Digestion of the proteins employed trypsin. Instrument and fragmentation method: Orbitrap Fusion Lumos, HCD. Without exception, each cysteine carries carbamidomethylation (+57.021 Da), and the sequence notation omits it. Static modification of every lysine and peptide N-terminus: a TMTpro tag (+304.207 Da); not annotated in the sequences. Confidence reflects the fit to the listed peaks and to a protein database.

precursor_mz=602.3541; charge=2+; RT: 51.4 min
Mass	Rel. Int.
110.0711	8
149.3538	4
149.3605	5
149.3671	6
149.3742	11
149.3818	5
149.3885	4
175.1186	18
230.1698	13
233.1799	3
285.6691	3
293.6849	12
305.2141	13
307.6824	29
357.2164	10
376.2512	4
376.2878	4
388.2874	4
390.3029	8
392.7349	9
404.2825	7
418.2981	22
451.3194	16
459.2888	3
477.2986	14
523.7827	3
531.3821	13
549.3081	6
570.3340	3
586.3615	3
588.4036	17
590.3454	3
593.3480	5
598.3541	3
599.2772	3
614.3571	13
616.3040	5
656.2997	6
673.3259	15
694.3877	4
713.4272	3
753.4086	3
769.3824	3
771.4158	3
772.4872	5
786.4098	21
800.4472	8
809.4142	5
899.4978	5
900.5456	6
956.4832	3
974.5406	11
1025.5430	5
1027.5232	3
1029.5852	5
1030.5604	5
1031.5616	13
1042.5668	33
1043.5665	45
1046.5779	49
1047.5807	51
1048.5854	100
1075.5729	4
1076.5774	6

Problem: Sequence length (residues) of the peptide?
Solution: Length: 8 residues.

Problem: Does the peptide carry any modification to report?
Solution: No.

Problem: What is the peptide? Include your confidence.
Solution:
1) LLGPSQER - 99%

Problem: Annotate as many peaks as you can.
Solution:
y1	175.1186
tag ion	305.2141
a1	390.3029
b1	418.2981
b2	531.3821
b3	588.4036
precursor-18(2+)	593.3480
y5-17	599.2772
y5	616.3040
y6-17	656.2997
y6	673.3259
y7-17	769.3824
b5	772.4872
y7	786.4098
b6	900.5456
b7	1029.5852

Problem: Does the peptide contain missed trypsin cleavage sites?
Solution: None.

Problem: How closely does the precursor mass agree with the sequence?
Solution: Calculated m/z: 602.3545; error: -0.6 ppm.

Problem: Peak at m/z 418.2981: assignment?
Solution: The signal at m/z 418.2981 is annotated b1: the first residue (L), charge 1+.

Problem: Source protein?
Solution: HAUS augmin-like complex subunit 4 (HAUS4, Q9H6D7), residues 127 to 134.